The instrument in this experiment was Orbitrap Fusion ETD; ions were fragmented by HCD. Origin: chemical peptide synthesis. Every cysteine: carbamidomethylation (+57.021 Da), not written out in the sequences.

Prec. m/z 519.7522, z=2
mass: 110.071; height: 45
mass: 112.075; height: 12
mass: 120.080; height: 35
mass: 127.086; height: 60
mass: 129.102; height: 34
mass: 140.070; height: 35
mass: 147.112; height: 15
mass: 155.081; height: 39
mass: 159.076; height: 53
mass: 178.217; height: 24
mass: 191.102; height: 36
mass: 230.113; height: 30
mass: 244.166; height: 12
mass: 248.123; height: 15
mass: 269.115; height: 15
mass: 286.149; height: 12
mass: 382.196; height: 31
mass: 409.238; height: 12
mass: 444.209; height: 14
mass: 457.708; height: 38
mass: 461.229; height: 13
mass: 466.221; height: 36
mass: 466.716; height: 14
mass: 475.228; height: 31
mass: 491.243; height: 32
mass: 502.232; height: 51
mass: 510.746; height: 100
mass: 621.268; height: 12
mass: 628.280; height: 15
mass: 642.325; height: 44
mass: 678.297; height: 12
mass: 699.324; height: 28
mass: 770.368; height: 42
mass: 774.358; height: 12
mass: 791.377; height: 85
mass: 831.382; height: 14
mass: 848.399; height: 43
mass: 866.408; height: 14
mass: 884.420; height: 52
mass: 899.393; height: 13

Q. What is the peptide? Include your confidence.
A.
1. GPNQSHGIGTA, probability 99%

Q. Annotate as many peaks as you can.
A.
| m/z | ion |
|---|---|
| 510.75 | prec-H2O^2+ |
| 791.38 | b(8) |
| 127.09 | a(2) |
| 159.08 | int(GT) |
| 884.42 | y(9) |
| 110.07 | H immonium |
| 642.33 | y(7) |
| 848.40 | b(9) |
| 770.37 | y(8) |
| 155.08 | b(2) |
| 191.10 | y(2) |
| 491.24 | y(10)^2+ |
| 475.23 | b(10)^2+ |
| 230.11 | y(3)-H2O |
| 248.12 | y(3) |
| 866.41 | y(9)-H2O |
| 831.38 | b(9)-NH3 |
| 466.72 | b(10)-NH3^2+ |
| 774.36 | b(8)-NH3 |
| 621.27 | b(6) |
| 678.30 | b(7) |

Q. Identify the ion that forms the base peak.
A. The peak at m/z 510.746 is the ion prec-H2O^2+, which here means the whole peptide after loss of water.

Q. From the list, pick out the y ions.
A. y2, y3, y7, y8, y9 and y10.

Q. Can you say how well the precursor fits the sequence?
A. Expected m/z 519.7518; deviation +0.8 ppm.

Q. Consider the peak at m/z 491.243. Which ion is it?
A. Identity of m/z 491.243: y(10)^2+ - the last 10 residues (PNQSHGIGTA), charge 2+.